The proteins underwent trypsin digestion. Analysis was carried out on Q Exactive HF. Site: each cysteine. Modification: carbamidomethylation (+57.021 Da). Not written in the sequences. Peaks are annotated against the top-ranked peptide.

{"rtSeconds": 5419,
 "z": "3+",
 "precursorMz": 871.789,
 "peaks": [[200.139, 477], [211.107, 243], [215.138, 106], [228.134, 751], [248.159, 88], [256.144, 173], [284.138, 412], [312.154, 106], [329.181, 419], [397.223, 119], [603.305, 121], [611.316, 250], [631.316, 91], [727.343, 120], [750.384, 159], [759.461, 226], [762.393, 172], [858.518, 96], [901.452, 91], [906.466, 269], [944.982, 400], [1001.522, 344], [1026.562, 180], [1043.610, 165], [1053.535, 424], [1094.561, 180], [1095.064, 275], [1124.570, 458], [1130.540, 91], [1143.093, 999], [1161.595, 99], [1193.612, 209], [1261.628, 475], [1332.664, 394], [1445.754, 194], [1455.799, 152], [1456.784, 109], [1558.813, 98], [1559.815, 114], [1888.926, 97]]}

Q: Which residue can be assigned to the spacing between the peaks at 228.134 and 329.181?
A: The gap amounts to 101.047; the matching residue is threonine (T) at residue mass 101.048.

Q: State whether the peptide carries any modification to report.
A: No, nothing to report.

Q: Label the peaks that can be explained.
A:
ion	m/z
y5	603.305
y6	750.384
y8	906.466
y9	1053.535
y10	1124.570
y11	1261.628
y11^2	631.316
y12	1332.664
y13	1445.754
y16^2	901.452
y17^2	944.982
y18^2	1001.522
y19^2	1094.561
y20^2	1143.093
y20^3	762.393
y21^2	1193.612
b2	228.134
b3	329.181
b2-17	211.107
b3-17	312.154
a2	200.139
int. LT	215.138
int. PW-28	256.144
int. PW	284.138
int. PWI	397.223
int. PWISNE	727.343
y19^2 isotope	1095.064

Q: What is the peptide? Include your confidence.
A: NLTPWISNELLAHAFGVFGELER, confident